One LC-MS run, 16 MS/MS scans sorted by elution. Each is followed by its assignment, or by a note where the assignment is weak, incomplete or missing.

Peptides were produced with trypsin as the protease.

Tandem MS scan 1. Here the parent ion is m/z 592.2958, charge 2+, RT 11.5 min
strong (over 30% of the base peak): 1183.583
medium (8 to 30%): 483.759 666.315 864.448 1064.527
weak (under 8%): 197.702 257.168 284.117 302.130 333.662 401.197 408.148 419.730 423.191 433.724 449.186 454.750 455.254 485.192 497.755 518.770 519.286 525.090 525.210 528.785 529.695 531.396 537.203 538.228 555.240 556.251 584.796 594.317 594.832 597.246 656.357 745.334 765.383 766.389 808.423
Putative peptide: HADVDKVVEAT, 98%
Order not fixed by the main ion series: H1-V4, E9-A10
Explained peaks: y3-18 at 302.13; b6^2 at 333.66; y4-18 at 401.20; b4 at 423.19; b5 at 538.23; b6 at 666.32; b7 at 765.38; b8 at 864.45; b10 at 1064.53; prec at 1183.58

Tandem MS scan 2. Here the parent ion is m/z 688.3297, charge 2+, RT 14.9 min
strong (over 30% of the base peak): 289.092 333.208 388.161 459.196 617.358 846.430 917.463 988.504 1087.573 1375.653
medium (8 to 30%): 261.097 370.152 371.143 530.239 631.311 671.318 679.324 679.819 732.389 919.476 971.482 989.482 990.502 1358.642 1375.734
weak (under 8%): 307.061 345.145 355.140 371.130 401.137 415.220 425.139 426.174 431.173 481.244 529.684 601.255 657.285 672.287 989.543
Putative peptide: [+43.0058]-NMVAANDGNISVK, 70%; alternatively something else, 30%
Explained peaks: a2 at 261.10; b2 at 289.09; y3 at 333.21; b3-18 at 370.15; b3-17 at 371.14; b3 at 388.16; int(NDGN) at 401.14; b4 at 459.20; b5 at 530.24; y6 at 617.36; prec-18^2 at 679.32; prec-17^2 at 679.82; y7 at 732.39; y8 at 846.43; y9 at 917.46; y10-17 at 971.48; y10 at 988.50; y11 at 1087.57; prec at 1375.65

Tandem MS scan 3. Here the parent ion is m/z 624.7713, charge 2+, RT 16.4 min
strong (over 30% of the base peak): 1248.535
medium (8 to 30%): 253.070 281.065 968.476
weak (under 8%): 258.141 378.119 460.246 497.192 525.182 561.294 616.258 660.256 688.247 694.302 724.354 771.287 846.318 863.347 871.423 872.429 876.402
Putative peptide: C[+39.9949]HPFYTGQQK, 75%; alternatively something else, 25%
Explained peaks: a2 at 253.07; y2-17 at 258.14; b2 at 281.07; b3 at 378.12; y4 at 460.25; a4 at 497.19; b4 at 525.18; y5 at 561.29; prec-17^2 at 616.26; a5 at 660.26; b5 at 688.25; y6 at 724.35; b6-18 at 771.29; b7 at 846.32; y7 at 871.42; y7 iso1 at 872.43; y8 at 968.48; prec at 1248.54

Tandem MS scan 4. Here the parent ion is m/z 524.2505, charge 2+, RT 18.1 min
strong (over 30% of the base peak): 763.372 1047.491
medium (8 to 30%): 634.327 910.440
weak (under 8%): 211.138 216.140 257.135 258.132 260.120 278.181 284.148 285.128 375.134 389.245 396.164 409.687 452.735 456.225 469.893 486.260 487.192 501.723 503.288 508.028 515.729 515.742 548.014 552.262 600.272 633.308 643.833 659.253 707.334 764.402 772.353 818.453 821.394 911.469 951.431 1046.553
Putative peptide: unknown

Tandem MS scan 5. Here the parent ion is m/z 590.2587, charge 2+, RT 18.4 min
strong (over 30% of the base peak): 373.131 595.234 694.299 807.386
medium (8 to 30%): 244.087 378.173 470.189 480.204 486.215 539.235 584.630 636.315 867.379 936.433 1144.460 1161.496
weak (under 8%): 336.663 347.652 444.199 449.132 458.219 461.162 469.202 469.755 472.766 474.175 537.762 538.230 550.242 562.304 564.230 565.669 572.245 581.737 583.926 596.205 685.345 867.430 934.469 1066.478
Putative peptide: NEEIVDMDSK, 99%
Order not fixed by the main ion series: N1-E2, M7-K10
Explained peaks: b2 at 244.09; y6^2 at 347.65; b3 at 373.13; int(DMDS) at 449.13; a4 at 458.22; int(VDMD) at 461.16; y4 at 480.20; b4 at 486.22; prec-17^2 at 581.74; y5 at 595.23; y6 at 694.30; y7 at 807.39; y8 at 936.43

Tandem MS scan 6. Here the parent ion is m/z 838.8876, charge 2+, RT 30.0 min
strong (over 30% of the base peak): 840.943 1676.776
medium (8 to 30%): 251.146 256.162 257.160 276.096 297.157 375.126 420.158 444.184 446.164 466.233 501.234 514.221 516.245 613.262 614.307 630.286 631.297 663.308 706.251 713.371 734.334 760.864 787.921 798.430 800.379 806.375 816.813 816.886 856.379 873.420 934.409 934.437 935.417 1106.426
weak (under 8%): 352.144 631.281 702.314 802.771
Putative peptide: ALAMENLEASAD[+57.0215]EQK, 20%; alternatively ALAMENLEASADE[+57.0215]QK, 20%; alternatively something else, 60%
Same sequence; the site is what is uncertain.
Explained peaks (first sequence): b3 at 256.16; y2-18 at 257.16; b5 at 516.25; b6-17 at 613.26; b6 at 630.29; y12-18^2 at 702.31; y6 at 734.33; y8 at 934.41; y8 iso1 at 935.42; prec at 1676.78

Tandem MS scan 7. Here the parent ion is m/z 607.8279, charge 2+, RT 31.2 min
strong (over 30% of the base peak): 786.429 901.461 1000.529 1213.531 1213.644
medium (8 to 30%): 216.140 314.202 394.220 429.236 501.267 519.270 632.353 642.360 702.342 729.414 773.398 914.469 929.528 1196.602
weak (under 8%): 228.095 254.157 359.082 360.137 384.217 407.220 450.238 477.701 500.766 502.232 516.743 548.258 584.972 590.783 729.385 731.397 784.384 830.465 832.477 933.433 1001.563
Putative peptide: TIVDGPISGEVK, 99%
Order not fixed by the main ion series: T1-I2, S8-K12
Explained peaks: b3 at 314.20; b4 at 429.24; y10^2 at 500.77; y5-18 at 501.27; y5 at 519.27; y6 at 632.35; y7 at 729.41; y8 at 786.43; y9 at 901.46; y10 at 1000.53

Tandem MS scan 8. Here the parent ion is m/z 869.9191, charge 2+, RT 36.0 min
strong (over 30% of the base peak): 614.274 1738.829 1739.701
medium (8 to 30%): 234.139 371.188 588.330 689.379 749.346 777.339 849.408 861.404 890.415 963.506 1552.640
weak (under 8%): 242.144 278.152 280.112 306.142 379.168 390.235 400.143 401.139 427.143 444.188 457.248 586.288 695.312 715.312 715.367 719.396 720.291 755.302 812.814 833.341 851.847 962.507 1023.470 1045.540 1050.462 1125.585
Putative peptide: [+57.0215]-IAENEYLC[+57.0215]TPTGVSK, 75%; alternatively something else, 25%
Explained peaks: b2 at 242.14; b3 at 371.19; y4 at 390.24; y6 at 588.33; b5 at 614.27; y7 at 689.38; y13^2 at 749.35; b6 at 777.34; y8 at 849.41; prec-17^2 at 861.40; b7 at 890.42; y9 at 962.51; b8 at 1050.46; prec at 1738.83

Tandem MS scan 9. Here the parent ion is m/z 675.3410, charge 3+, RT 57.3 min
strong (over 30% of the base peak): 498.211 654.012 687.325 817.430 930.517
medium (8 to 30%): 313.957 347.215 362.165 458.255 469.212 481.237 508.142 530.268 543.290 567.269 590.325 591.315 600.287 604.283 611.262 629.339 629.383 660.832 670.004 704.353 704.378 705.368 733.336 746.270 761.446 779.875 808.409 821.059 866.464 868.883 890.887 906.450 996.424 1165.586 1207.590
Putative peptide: TDRISC[+57.0215]FDVILNNEVTK, 90%
Order not fixed by the main ion series: T1-C6, F7-D8, N13-K17
Explained peaks: y4-18 at 458.26; b8^2 at 498.21; y5 at 590.33; b10^2 at 604.28; b11^2 at 660.83; y6-17 at 687.33; y6 at 704.35; b6 at 733.34; y7 at 817.43; y8 at 930.52; b10 at 1207.59

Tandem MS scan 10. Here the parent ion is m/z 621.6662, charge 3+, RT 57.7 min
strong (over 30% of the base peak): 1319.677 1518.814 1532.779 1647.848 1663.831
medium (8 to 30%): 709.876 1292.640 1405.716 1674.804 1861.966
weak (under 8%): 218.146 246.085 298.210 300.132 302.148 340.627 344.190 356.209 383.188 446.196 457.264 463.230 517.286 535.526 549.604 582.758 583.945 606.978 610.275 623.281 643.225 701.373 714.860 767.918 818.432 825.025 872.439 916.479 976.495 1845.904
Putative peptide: TIEILPTIRDYGVDEK as its M+1 isotope, 25%; alternatively something else, 75%
Explained peaks: b4 at 457.26; y11 at 1292.64; y12 at 1405.72; y13 at 1518.81; y14 at 1647.85

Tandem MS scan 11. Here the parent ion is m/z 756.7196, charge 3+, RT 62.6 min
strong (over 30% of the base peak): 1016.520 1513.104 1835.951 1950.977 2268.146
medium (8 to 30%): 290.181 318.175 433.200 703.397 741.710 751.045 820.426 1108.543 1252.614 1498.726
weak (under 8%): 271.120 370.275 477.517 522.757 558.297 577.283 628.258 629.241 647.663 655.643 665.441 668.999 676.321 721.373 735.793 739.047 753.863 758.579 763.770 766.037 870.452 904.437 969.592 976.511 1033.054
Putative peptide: [+57.0215]-FLDPPLHEFVPTDEADIKK, 35%; alternatively something else, 65%
Explained peaks: a2 at 290.18; b2 at 318.18; b3 at 433.20; y10^2 at 558.30; b9^2 at 577.28; int(PTDEAD) at 629.24; y6 at 703.40; prec-17^3 at 751.05; y9 at 1016.52; b10 at 1252.61; y16 at 1835.95; y17 at 1950.98; prec at 2268.15

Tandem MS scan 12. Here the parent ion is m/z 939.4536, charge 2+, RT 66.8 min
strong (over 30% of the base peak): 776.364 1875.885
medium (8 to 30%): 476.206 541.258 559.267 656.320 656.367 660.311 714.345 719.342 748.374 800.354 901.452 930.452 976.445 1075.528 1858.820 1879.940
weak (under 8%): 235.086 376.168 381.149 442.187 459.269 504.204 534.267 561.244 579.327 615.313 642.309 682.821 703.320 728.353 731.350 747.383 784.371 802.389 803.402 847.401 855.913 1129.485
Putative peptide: GSVTDVTAAVEAGMEVANR as its M+1 isotope, 99%
Order not fixed by the main ion series: G1-V6, M14-E15, V16-R19
Explained peaks: b5-18 at 442.19; y4 at 459.27; b6-18 at 541.26; b6 at 559.27; b7-18 at 642.31; b7 at 660.31; y6 at 719.34; b8 at 731.35; y7 at 776.36; b9-18 at 784.37; b9 at 802.39; y8 at 847.40; b10 at 901.45; y9 at 976.45

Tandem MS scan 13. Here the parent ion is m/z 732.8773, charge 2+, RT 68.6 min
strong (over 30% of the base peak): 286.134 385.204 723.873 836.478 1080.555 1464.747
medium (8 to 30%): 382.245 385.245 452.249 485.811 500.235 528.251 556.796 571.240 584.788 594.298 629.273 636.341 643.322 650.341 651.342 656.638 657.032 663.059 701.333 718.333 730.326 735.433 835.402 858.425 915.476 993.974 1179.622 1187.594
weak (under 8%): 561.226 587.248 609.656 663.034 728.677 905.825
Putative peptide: [+57.0215]-IDVDETGKITGLF, 75%; alternatively something else, 25%
Explained peaks: b2 at 286.13; b3 at 385.20; int(ITGL) at 385.25; b4 at 500.24; b11-18^2 at 584.79; b5 at 629.27; b12^2 at 650.34; prec-18^2 at 723.87; b6 at 730.33; y7 at 735.43; y8 at 836.48; y10 at 1080.56; y11 at 1179.62; prec at 1464.75

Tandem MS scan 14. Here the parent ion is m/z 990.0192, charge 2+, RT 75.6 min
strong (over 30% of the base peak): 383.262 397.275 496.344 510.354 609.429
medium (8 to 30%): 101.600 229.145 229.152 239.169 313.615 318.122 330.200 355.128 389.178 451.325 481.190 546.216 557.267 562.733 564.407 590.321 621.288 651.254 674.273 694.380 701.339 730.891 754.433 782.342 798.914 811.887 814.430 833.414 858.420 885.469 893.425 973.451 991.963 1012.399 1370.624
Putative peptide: VIVALLPDSGDRYYSTPL, 70%; alternatively something else, 30%
Explained peaks: y2 at 229.15; y3 at 330.20; b4 at 383.26; int(IVAL) at 397.28; b5 at 496.34; b6 at 609.43; y12 at 1370.62

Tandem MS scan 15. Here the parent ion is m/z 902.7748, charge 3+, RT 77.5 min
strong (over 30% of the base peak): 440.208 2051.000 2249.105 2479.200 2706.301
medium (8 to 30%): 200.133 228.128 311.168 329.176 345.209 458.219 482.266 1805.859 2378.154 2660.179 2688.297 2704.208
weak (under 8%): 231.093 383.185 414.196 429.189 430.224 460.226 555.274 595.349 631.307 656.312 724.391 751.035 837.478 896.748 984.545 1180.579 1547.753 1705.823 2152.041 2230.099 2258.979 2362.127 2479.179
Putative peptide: [+57.0215]-GITEPTPTFSAC[+57.0215]FGQAFLELHPTK, 75%; alternatively something else, 25%
Explained peaks: b2 at 228.13; b3-18 at 311.17; b3 at 329.18; y3 at 345.21; a4 at 430.22; b4-18 at 440.21; b4 at 458.22; y4 at 482.27; b5 at 555.27; y5 at 595.35; int(PTPTFS) at 631.31; b6 at 656.31; y6 at 724.39; y7 at 837.48; y8 at 984.55; y21-18^2 at 1180.58; y13 at 1547.75; y15 at 1705.82; y18 at 2051.00; y19 at 2152.04; y20 at 2249.11; b21 at 2362.13; y21 at 2378.15; y22 at 2479.20; prec at 2706.30

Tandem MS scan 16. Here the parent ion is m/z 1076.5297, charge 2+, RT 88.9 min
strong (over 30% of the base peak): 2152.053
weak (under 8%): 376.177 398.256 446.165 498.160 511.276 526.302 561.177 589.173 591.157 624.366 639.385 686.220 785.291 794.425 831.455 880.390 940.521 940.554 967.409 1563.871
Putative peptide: C[+39.9949]VEGC[+57.0215]PVSINIPGFIEHIK, 35%; alternatively something else, 65%
Explained peaks: y4 at 526.30; a5 at 561.18; b5 at 589.17; y5 at 639.39; b6 at 686.22; b7 at 785.29; y8 at 940.52; b9-18 at 967.41; y14 at 1563.87; prec at 2152.05